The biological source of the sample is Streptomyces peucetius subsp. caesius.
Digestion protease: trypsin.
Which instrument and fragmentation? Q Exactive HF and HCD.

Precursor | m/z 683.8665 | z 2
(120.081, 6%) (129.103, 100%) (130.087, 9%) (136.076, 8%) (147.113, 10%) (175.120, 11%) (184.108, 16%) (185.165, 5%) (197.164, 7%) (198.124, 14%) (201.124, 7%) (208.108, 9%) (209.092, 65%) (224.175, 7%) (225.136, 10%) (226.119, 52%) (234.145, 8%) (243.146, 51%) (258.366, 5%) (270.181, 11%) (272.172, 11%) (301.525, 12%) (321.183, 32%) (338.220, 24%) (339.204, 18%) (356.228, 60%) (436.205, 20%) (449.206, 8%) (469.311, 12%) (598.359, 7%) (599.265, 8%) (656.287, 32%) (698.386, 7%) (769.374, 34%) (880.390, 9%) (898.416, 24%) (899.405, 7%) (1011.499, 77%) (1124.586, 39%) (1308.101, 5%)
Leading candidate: NKILEIGYDSSK, probability 0.99
Mods: none
Precursor mass error: +3.3 ppm
Matched intensity: 72%
Cleavages seen: 9 of 11
Assigned peaks: [(147.113, "y1"), (234.145, "y2"), (436.205, "y4"), (599.265, "y5"), (656.287, "y6"), (769.374, "y7"), (898.416, "y8"), (1011.499, "y9"), (1124.586, "y10"), (243.146, "b2"), (356.228, "b3"), (469.311, "b4"), (598.359, "b5"), (129.103, "y1-H2O"), (130.087, "y1-NH3"), (880.390, "y8-H2O"), (225.136, "b2-H2O"), (226.119, "b2-NH3"), (338.220, "b3-H2O"), (339.204, "b3-NH3"), (449.206, "int. IGYD"), (136.076, "Imm-Y")]